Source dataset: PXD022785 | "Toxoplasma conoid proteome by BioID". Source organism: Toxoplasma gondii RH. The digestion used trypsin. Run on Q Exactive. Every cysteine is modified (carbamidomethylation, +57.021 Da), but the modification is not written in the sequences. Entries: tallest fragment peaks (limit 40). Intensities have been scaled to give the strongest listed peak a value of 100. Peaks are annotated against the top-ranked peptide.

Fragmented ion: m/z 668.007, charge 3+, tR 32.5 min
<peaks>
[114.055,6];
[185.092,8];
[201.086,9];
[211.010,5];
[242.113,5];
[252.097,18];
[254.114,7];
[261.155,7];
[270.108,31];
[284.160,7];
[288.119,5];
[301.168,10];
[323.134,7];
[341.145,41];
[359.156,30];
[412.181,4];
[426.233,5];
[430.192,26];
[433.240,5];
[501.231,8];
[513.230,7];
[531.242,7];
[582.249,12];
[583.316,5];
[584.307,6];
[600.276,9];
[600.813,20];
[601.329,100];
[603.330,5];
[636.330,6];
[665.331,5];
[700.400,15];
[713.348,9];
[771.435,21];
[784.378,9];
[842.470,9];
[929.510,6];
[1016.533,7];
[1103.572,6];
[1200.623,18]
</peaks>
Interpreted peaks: 261.155: y2 +NK; 433.240: y4 +TA; 601.329: y6 +PA; 301.168: y6++; 700.400: y7 +V; 771.435: y8 +A; 842.470: y9 +A; 929.510: y10 +S; 1016.533: y11 +S; 1103.572: y12 +S; 1200.623: y13 +P; 600.813: y13++; 636.330: y14++ +A; 114.055: b1 +(ac)-A; 201.086: b2 +S; 288.119: b3 +S; 359.156: b4 +A; 430.192: b5 +A; 531.242: b6 +T; 583.316: y6-H2O; 584.307: y6-NH3; 270.108: b3-H2O; 341.145: b4-H2O; 412.181: b5-H2O; 513.230: b6-H2O; 713.348: b8-H2O; 784.378: b9-H2O; 185.092: int PS; 501.231: int PSSSAA
Plausible peptides: {"(ac)-ASSAATSLAPSSSAAVPATANK": 0.99}
Chemical formula: C83H140N24O33
Explained intensity: 84%
Bond coverage: 17 of 21
Organism: Toxoplasma gondii